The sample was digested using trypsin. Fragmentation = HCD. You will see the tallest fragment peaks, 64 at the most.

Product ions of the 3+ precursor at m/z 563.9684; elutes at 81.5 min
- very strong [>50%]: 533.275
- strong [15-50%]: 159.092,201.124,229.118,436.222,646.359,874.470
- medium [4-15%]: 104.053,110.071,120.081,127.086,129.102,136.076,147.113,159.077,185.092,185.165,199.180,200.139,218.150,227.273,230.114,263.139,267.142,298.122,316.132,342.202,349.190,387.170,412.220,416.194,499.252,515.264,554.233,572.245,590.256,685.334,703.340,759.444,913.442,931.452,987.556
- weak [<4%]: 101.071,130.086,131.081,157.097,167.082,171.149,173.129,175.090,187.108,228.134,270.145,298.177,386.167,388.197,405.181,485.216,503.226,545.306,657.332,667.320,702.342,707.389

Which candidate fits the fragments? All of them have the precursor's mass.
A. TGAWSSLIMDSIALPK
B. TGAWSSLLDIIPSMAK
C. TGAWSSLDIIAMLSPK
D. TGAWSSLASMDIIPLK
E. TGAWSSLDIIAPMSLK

B
Matches (b and y ions) = 9 for A, 17 for B, 11 for C, 8 for D and 11 for E.

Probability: 0.99
Fragment matches:
mz,ion
147.113,y1
218.150,y2
349.190,y3
436.222,y4
533.275,y5
267.142,y5++
646.359,y6
759.444,y7
874.470,y8
987.556,y9
159.077,b2
230.114,b3
416.194,b4
503.226,b5
590.256,b6
703.340,b7
931.452,b9
129.102,y1-H2O
130.086,y1-NH3
200.139,y2-H2O
201.124,y2-NH3
515.264,y5-H2O
485.216,b5-H2O
572.245,b6-H2O
685.334,b7-H2O
913.442,b9-H2O
131.081,a2
388.197,a4
157.097,int(PS-CO)
167.082,int(PS-H2O)
185.092,int(PS)
229.118,int(LD)
298.122,int(PSM-H2O)
298.177,int(IPS)
316.132,int(PSM)
342.202,int(LLD)
387.170,int(PSMA)
104.053,immonium M
159.092,immonium W